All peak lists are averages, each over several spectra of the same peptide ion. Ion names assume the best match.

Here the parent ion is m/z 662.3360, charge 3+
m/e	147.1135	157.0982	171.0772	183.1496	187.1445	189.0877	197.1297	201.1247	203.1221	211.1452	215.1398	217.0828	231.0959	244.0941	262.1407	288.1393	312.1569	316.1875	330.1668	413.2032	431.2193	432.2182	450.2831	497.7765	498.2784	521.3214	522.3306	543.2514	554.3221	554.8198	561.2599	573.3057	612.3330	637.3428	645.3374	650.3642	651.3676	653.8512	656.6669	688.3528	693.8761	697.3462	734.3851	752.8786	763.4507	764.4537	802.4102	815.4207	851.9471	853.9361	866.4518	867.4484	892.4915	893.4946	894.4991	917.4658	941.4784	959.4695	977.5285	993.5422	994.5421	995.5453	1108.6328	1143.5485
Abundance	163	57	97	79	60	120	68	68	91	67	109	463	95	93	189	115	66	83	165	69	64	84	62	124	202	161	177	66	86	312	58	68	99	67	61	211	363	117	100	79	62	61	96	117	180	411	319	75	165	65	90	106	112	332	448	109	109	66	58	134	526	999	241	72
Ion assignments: 147.1135 [y1], 189.0877 [y3++], 244.0941 [b2], 262.1407 [y2], 656.6669 [precursor-NH3+++], 697.3462 [b13-NH3++], 853.9361 [b16-NH3++]
Hits:
1. QDLDQLQAGARVDVVDDK - 60%

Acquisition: Organism of origin: Escherichia coli. Fragmentation used: HCD.